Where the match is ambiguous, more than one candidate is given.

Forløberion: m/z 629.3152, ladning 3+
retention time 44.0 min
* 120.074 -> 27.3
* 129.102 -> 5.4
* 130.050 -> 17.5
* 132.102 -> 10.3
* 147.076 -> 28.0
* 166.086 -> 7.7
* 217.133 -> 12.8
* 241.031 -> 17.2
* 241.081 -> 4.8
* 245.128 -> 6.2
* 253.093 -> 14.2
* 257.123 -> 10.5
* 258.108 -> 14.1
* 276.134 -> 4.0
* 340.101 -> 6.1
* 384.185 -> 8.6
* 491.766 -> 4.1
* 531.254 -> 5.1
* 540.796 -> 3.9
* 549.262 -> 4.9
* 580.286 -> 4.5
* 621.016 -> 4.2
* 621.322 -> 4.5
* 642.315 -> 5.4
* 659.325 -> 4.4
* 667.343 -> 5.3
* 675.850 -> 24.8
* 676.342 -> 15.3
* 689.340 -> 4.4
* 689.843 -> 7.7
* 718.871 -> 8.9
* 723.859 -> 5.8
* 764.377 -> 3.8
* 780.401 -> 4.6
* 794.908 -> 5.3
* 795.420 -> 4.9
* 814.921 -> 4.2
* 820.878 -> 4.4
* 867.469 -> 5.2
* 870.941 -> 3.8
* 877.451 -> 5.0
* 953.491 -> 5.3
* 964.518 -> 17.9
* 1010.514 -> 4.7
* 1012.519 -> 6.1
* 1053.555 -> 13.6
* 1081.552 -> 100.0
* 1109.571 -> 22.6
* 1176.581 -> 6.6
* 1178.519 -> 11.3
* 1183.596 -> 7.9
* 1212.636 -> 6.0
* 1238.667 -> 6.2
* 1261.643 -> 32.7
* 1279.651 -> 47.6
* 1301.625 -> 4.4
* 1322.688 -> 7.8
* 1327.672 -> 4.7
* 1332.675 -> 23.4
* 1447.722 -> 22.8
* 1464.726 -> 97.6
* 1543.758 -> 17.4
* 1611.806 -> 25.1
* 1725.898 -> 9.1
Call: HDAVLRFNGAPTANFQQ
Est. probability: 0.99
Modifications: none
Formula: C83H124N26O25
Theoretical neutral mass: 1884.9231 Da
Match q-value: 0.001
Protein: Beta-galactoside alpha-2,6-sialyltransferase 1 (ST6GAL1, P15907)
Position in protein: 205-221
Residues the ladder does not order: H1-D2, A3-N8, P11-T12
Matched peaks:
mz,ion
130.050,y1-17
147.076,y1
253.093,b2
257.123,y2-18
258.108,y2-17
276.134,internal FQ
384.185,internal PTAN
531.254,internal PTANF
667.343,b13-17^2
675.850,b13^2
723.859,b14-18^2
953.491,b8
1010.514,b9
1053.555,a10
1081.552,b10
1261.643,b12-18
1279.651,b12
1332.675,b13-18
1447.722,b14-17
1464.726,b14
1611.806,b15

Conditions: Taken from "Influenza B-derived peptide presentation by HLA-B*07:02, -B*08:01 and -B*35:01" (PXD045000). Sample species: Homo sapiens. Recorded for this sample: strain: C1R.B*07:02; material: B-lymphoblastoid cells; genotype: transfected with HLA-B*07:02; treatment: uninfected; extract: HLA class I peptides immunopurified with W6/32 antibody; fraction: pool 7. Protease digestion: not performed. Data were collected on Q Exactive.